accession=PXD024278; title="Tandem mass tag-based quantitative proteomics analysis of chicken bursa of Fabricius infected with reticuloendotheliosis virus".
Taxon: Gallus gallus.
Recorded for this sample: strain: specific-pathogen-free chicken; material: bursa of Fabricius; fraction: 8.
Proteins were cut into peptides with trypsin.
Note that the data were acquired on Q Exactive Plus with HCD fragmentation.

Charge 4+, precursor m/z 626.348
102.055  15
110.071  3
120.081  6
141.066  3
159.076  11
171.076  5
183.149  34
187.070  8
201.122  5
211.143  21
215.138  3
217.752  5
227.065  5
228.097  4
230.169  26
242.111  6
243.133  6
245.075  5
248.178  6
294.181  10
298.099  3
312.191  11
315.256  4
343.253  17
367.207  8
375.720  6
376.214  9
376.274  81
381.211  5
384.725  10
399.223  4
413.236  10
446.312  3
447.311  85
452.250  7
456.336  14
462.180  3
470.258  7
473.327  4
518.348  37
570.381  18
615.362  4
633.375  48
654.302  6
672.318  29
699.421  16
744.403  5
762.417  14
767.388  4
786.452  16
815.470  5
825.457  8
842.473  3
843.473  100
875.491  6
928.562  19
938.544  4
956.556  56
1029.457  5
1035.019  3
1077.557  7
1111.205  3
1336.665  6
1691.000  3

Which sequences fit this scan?
[TMT6plex]-ILNESGLPITSASDLEDAAK[TMT6plex]
Match probability: 0.99

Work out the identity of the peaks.
* 376.274 = y_1 +K[TMT6plex]
* 447.311 = y_2 +A
* 518.348 = y_3 +A
* 633.375 = y_4 +D
* 762.417 = y_5 +E
* 875.491 = y_6 +L
* 1077.557 = y_8 +SD
* 1336.665 = y_11 +TSA
* 343.253 = b_1 +[TMT6plex]-I
* 456.336 = b_2 +L
* 570.381 = b_3 +N
* 699.421 = b_4 +E
* 786.452 = b_5 +S
* 843.473 = b_6 +G
* 956.556 = b_7 +L
* 615.362 = y_4-H2O
* 744.403 = y_5-H2O
* 825.457 = b_6-H2O
* 938.544 = b_7-H2O
* 315.256 = a_1
* 928.562 = a_7
* 141.066 = internal SA-H2O
* 159.076 = internal SA
* 183.149 = internal LP-CO
* 187.070 = internal DA
* 211.143 = internal LP
* 215.138 = internal IT
* 227.065 = internal ED-H2O
* 243.133 = internal LE
* 245.075 = internal ED
* 294.181 = internal PIT-H2O
* 312.191 = internal PIT
* 399.223 = internal PITS
* 470.258 = internal PITSA
* 102.055 = immonium E
* 230.169 = cleaved tag

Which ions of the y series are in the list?
y1, y2, y3, y4, y5, y6, y8 and y11.

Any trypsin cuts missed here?
There are none.

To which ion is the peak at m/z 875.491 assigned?
That peak, m/z 875.491, is y_6: the last 6 residues (LEDAAK), charge 1+.